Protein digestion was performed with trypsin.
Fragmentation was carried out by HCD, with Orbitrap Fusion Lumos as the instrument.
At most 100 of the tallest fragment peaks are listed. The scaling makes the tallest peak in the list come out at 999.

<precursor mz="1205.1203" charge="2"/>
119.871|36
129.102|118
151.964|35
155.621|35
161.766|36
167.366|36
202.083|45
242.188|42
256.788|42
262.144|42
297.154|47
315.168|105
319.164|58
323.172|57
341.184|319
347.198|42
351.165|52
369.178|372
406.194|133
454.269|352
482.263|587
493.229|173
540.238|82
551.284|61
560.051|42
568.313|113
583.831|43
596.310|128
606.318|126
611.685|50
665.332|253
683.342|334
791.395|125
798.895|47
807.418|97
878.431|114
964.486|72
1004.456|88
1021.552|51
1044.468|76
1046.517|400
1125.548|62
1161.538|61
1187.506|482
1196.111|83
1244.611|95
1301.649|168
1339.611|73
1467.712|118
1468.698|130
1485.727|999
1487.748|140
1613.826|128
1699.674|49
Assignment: (pyro)-QGSLINSLKPSGPTPASGQLSSGDK
P(correct): 0.99
Alternatives: none found
Mods: cyclisation to pyroglutamate on the N-terminus
Molecular formula: C102H169N29O38
Calculated monoisotopic mass: 2408.2183 Da
Share of listed intensity explained: 77%
Bonds covered: 16 of 24
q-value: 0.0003
Neutral mass: 2408.226 Da
Residues the ladder does not order: Q1-L4, P10-S11, P13-T14, P15-A16, G18-Q19, D24-K25
Fragment annotation:
- 129.102: y1-H2O
- 202.083: int(NS)
- 242.188: int(LK)
- 262.144: y2
- 315.168: int(INS)
- 319.164: y3
- 341.184: a4
- 351.165: b4-H2O
- 369.178: b4
- 406.194: y4
- 454.269: a5
- 482.263: b5
- 493.229: y5
- 568.313: a6
- 596.310: b6
- 606.318: y6
- 665.332: b7-H2O
- 683.342: b7
- 791.395: y8
- 798.895: y17-NH3²⁺
- 807.418: y17²⁺
- 878.431: y9
- 964.486: y20²⁺
- 1046.517: y11
- 1196.111: p-H2O²⁺
- 1244.611: y13
- 1301.649: y14
- 1467.712: y16-H2O
- 1468.698: y16-NH3
- 1485.727: y16
- 1613.826: y17